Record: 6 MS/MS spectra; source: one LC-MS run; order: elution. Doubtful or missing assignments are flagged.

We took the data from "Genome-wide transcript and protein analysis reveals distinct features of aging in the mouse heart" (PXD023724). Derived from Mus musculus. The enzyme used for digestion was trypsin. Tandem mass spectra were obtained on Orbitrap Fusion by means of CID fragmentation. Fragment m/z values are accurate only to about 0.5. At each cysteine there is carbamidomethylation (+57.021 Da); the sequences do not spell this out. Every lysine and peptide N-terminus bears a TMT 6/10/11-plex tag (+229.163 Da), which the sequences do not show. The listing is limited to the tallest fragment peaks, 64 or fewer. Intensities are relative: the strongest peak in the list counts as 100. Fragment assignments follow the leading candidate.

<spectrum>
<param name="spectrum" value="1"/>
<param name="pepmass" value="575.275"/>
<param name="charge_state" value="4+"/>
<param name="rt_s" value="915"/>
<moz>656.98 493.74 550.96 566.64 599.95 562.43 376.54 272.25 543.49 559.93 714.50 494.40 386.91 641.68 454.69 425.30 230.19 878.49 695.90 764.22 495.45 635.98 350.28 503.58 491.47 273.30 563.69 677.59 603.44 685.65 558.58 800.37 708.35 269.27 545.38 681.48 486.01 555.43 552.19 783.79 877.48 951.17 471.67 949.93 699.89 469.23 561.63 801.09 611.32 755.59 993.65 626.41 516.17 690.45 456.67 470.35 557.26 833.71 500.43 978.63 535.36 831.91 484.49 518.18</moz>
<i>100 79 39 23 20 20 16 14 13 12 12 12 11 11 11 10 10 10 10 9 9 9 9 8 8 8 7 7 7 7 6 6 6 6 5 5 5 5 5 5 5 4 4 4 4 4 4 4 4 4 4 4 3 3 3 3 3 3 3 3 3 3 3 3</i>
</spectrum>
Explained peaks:
376.54  y1 +K
491.47  y2 +D
562.43  y3 +A
350.28  y4^2 +D[+21.9819]
493.74  y7^2 +GTE
764.22  y12^2
386.91  b4^2
550.96  b7^2 +QAE
656.98  b9^2 +PD
685.65  b10^2 +G
681.48  y4-18
Putative peptide: QREEQAEPDGTEDADK with a sodium ion in place of a proton (+21.982 Da); the site is not settled
Confidence: 90%
Other candidates: none found

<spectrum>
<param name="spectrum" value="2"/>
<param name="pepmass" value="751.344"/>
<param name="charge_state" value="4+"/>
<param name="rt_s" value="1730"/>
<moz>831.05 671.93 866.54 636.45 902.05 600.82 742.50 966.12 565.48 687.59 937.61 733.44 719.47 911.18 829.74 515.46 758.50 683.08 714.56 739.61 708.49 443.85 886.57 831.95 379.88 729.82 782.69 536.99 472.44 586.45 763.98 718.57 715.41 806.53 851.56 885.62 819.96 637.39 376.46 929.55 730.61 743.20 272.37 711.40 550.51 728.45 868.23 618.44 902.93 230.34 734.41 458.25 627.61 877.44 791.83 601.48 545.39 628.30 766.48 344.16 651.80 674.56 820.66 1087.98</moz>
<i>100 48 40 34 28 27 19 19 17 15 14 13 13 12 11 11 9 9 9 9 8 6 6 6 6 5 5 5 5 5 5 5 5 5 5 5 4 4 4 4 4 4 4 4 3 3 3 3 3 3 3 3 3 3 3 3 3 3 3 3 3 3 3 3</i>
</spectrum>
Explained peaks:
272.37  y2 +PR
515.46  y5 +GGE
586.45  y6 +A
714.56  y8 +GA
782.69  y18^2
831.05  y19^2 +P
866.54  y20^2 +A
902.05  y21^2 +A
937.61  y22^2 +A
966.12  y23^2 +G
545.39  b3 +DEA
687.59  b5 +AA
758.50  b6 +A
829.74  b7 +A
886.57  b8 +G
565.48  b11^2 +GEG
636.45  b13^2 +AA
671.93  b14^2 +A
715.41  y8+i
Putative peptide: DEAAAAAGGEGAAAPGEQAGGAGAEGAAGGEPR + a sodium ion in place of a proton (+21.982 Da) (site open)
Confidence: 90%
Other candidates: none found

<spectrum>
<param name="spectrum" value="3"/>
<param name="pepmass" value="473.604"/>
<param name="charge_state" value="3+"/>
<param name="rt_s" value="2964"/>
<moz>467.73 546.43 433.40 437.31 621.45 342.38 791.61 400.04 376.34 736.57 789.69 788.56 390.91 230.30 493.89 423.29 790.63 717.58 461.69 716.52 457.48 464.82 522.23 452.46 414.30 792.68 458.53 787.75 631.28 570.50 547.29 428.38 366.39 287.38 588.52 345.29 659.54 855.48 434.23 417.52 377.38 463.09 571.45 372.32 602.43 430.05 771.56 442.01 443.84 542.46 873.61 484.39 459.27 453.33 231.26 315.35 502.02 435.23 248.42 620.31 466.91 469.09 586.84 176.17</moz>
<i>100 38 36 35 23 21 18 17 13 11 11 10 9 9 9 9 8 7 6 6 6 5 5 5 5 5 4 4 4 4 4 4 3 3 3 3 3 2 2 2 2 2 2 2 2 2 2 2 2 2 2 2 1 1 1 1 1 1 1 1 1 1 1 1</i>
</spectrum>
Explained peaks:
376.34  y1 +K
433.40  y2 +G
546.43  y3 +L
342.38  y4^2 +H
400.04  y5^2 +N[+0.9840]
457.48  y6^2 +D
621.45  b3 +LYD
736.57  b4 +N[+0.9840]
437.31  b5^2 +H
493.89  b6^2 +L
855.48  b5-18
467.73  parent-18^3
377.38  y1+i
434.23  y2+i
547.29  y3+i
Putative peptide: LYDN[+0.9840]HLGK
Confidence: 99%
Other candidates: none found

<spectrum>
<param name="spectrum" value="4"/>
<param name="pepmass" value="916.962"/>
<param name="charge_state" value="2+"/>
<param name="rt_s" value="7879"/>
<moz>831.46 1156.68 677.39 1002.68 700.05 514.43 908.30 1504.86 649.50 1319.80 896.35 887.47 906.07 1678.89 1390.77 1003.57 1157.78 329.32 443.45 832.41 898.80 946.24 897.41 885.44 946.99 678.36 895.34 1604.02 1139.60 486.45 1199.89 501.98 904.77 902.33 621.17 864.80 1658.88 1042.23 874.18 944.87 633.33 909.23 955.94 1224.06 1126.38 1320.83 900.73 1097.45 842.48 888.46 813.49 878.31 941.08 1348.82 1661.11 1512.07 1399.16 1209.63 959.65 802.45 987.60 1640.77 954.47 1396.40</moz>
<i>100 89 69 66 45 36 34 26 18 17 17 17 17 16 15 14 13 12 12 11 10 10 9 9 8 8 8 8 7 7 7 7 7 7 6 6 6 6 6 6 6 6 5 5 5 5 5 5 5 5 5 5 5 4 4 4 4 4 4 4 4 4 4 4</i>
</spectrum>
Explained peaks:
831.46  y6
946.24  y7 +D
1156.68  y9 +PL
1319.80  y10 +Y
1390.77  y11 +A
1504.86  y12 +N
329.32  b1 +V
443.45  b2 +N
514.43  b3 +A
677.39  b4 +Y
887.47  b6 +PL
1002.68  b7 +D
1348.82  b10 +MSQ
1512.07  b11 +Y
1658.88  b12 +F
813.49  y6-18
1139.60  y9-17
1640.77  b12-18
486.45  a3
649.50  a4
908.30  parent-18^2
678.36  b4+i
832.41  y6+i
888.46  b6+i
1003.57  b7+i
1157.78  y9+i
Putative peptide: VNAYPLDMSQYFR
Confidence: 99%
Other candidates: none found

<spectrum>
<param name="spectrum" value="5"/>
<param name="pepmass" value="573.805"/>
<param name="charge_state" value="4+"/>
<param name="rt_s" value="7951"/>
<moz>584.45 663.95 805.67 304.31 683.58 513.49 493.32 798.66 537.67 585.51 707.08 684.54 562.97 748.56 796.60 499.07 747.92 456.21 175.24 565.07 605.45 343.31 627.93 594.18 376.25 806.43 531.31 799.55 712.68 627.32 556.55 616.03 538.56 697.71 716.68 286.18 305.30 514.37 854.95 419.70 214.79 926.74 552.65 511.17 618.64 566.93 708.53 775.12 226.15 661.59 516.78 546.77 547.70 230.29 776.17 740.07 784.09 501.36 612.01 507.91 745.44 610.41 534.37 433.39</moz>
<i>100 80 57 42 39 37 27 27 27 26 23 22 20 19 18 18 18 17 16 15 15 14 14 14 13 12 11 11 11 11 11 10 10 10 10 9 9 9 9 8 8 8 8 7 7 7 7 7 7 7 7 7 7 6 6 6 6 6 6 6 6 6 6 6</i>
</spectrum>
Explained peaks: nothing assigned
Putative peptide: unassigned

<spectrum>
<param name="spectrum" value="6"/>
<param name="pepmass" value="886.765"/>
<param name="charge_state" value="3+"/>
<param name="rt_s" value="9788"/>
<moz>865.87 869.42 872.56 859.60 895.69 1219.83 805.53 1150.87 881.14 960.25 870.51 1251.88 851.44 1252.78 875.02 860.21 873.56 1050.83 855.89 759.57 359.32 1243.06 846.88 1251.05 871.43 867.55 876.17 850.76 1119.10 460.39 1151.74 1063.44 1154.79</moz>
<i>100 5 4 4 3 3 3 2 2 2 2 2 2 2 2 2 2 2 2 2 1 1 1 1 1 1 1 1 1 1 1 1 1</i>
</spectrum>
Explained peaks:
869.42  y7
1150.87  y21^2
872.56  b6
895.69  b15^2
960.25  b16^2 +E
881.14  parent-18^3
870.51  y7+i
873.56  b6+i
Putative peptide: ETVTVLPGASFFSSDESFAM[+15.9949]IR plus a sodium ion in place of a proton (+21.982 Da), site not determined
Confidence: 40%
Other candidates: none found